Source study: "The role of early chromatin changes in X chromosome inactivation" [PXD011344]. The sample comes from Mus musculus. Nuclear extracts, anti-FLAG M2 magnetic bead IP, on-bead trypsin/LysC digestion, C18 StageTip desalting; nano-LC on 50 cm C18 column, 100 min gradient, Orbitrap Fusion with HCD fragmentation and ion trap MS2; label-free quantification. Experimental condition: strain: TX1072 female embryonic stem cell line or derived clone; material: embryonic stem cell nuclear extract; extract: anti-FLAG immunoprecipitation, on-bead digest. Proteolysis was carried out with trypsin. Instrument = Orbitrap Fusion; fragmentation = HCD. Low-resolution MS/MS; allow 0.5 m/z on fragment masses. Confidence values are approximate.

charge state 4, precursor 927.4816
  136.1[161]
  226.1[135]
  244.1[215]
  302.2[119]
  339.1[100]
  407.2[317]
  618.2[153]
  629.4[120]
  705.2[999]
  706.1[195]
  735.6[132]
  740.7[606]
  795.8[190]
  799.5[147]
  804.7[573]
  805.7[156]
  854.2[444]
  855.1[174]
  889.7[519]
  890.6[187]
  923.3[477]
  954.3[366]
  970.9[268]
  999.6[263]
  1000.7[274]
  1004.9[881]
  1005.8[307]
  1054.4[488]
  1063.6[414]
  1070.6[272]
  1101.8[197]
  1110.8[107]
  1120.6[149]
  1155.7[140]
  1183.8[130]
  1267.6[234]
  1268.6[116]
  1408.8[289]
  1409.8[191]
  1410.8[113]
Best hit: QDYIDYSDSGKNTLVTEAVQAPQLAAEAVNVIKR
Estimated confidence: 99%
Mods: none | Theoretical neutral mass: 3705.8850 Da | Matched intensity: 77% | Bond coverage: 18 of 33 | Taxon: Mus musculus | Neutral mass: 3705.897 Da | Residues whose order the peaks leave open: Q1-D2, D5-Y6, S7-T13, P22-Q23, A26-E27, A28-V29, N30-R34
Peaks accounted for:
629.4 y5
799.5 y7
999.6 y9
1070.6 y10
1183.8 y11
1408.8 y13
705.2 y13++
740.7 y14++
804.7 y15++
854.2 y16++
889.7 y17++
954.3 y18++
1004.9 y19++
1054.4 y20++
1110.8 y21++
970.9 y28+++
1063.6 y30+++
244.1 b2
407.2 b3
1101.8 y21-H2O++
226.1 b2-H2O
618.2 b5-NH3
923.3 prec-H2O++++
136.1 imm(Y)
1409.8 y13 isotope